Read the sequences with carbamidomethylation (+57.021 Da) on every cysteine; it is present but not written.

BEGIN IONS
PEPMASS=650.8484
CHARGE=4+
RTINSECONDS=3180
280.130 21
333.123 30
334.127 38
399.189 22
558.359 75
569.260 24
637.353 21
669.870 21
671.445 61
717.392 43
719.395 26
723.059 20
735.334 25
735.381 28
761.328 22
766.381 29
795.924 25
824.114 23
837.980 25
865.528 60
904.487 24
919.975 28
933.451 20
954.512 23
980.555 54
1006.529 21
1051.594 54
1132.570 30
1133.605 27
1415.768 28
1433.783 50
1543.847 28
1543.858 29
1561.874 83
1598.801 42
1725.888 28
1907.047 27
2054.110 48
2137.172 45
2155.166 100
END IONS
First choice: MSNITFTMIKPDAVADGHIGAILGK (prob. 0.99)
Monoisotopic mass: 2599.3502 Da
Precursor mass error: +5.5 ppm
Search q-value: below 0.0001
Source protein: Nucleoside diphosphate kinase (ndk, A0A3M7TFE8)
Location: 1-25
Observed mass: 2599.364 Da
Residues the ladder does not order: M1-N3, T7-M8, P11-V14, G17-H18, G20-K25
Peak labels:
* 333.123 = b3
* 558.359 = y6
* 569.260 = int. PDAVAD
* 671.445 = y7
* 717.392 = y15^2
* 766.381 = b14-H2O^2
* 837.980 = y17^2
* 865.528 = y9
* 980.555 = y10
* 1051.594 = y11
* 1415.768 = y15-H2O
* 1433.783 = y15
* 1543.858 = y16-H2O
* 1561.874 = y16
* 1907.047 = y19
* 2054.110 = y20
* 2137.172 = y21-H2O
* 2155.166 = y21

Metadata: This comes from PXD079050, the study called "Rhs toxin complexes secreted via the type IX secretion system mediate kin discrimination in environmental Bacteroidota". Species sampled: Chryseobacterium nematophagum. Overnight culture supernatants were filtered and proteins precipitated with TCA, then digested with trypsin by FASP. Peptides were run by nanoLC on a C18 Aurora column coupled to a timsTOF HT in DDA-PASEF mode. Recorded for this sample: material: culture supernatant (secreted proteins); time: overnight culture; extract: TCA precipitation. Enzymatic digestion was performed using trypsin. The instrument in this experiment was timsTOF HT.